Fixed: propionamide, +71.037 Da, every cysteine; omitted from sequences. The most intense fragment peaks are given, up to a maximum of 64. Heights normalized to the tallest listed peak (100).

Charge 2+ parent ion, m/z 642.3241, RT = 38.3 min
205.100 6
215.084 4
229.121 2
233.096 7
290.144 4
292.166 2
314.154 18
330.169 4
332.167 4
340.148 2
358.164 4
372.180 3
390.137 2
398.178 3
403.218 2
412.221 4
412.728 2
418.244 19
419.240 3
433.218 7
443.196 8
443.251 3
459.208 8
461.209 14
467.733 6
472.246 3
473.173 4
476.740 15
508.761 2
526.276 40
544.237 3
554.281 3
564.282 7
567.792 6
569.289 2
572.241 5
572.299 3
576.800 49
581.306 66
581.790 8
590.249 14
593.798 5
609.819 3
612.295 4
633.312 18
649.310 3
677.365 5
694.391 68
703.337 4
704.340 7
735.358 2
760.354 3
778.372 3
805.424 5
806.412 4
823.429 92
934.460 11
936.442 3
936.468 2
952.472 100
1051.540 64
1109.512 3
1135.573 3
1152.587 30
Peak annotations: y2 +DR (290.144) | y3 +K (418.244) | y4 +Y (581.306) | y5 +I (694.391) | y6 +E (823.429) | y6++ (412.221) | y7 +E (952.472) | y7++ (476.740) | y8 +V (1051.540) | y8++ (526.276) | y9 +T (1152.587) | y9++ (576.800) | b2 +MT (233.096) | b3 +V (332.167) | b4 +E (461.209) | b5 +E (590.249) | b6 +I (703.337) | b9 +YKD (1109.512) | y4-NH3 (564.282) | y5-NH3 (677.365) | y6-H2O (805.424) | y6-NH3 (806.412) | y6-H2O++ (403.218) | y7-H2O (934.460) | y7-H2O++ (467.733) | y9-NH3 (1135.573) | y9-H2O++ (567.792) | b2-H2O (215.084) | b3-H2O (314.154) | b4-H2O (443.196) | b5-H2O (572.241) | a2 (205.100) | parent-H2O++ (633.312) | int(YK) (292.166) | int(TVE) (330.169) | int(VEE) (358.164) | int(EEI) (372.180) | int(TVEE) (459.208)
Best match: MTVEEIYKDR
Conf.: confident
Alternatives: none
Formula: C55H90N14O19S
Calculated mass: 1282.6227 Da
Error: +8.5 ppm
Share of listed intensity explained: 89%
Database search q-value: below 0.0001
Termini: one end was not made by the enzyme
Residues whose order the peaks leave open: none

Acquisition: This sample is of Homo sapiens origin. Sample conditions: material: cerebral cortex; clinical group: chronic traumatic encephalopathy; extract: sarkosyl-insoluble fraction. Digested with trypsin. Measurements were performed with timsTOF Pro as the instrument.